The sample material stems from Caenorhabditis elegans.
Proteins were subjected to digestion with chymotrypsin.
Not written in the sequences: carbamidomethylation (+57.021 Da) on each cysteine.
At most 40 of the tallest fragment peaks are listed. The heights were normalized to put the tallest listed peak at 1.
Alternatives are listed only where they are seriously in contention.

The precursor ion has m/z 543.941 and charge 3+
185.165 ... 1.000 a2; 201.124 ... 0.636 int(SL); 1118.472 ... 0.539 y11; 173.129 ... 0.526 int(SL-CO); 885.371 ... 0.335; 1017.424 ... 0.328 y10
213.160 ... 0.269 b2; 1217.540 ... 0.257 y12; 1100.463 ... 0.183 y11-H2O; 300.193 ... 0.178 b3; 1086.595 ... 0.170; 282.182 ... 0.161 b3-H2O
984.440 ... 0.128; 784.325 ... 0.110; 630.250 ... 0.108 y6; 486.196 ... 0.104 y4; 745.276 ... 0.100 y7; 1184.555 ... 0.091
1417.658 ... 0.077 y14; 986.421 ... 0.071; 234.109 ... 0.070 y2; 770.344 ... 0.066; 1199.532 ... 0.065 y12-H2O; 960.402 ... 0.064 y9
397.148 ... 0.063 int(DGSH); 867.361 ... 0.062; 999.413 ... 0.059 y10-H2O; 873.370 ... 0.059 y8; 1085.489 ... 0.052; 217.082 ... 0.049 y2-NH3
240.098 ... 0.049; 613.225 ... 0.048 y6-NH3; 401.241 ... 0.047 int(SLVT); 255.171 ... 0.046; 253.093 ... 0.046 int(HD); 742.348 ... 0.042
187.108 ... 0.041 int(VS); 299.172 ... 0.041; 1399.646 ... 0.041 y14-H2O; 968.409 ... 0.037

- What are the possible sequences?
  LVSLVTGSKDGSHDTN
Match probability: 99%

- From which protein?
  Annexin (nex-1, G5EEA8), residues 150 to 165.